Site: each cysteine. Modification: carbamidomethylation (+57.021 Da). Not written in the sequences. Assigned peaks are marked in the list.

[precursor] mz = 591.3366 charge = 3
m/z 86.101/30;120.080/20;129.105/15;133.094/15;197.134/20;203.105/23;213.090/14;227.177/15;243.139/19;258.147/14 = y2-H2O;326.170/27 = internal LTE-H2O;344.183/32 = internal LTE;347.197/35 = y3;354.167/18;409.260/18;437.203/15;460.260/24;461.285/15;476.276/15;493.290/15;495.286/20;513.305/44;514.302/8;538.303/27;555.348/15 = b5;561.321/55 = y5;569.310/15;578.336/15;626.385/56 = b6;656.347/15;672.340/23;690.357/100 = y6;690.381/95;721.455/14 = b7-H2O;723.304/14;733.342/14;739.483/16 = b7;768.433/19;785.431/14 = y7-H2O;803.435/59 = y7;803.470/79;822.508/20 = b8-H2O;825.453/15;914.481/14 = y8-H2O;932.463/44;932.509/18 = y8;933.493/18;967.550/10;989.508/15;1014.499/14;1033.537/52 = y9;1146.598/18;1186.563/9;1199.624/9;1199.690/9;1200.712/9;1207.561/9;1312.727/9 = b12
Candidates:
1. LSLQLALTELETLAEK	high, 99%
Calculated monoisotopic mass: 1770.9979 Da; Mass error: -5.6 ppm; Share of listed intensity explained: 39%; Backbone bonds with an ion: 9 of 15; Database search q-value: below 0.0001; Species: Homo sapiens; Measured neutral mass: 1770.988 Da

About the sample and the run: Organism: Homo sapiens. Sample details: strain: 201B7 induced pluripotent stem cell line (passage 32); material: cell lysate tryptic digest. Protease: trypsin. These spectra were measured on TripleTOF 5600.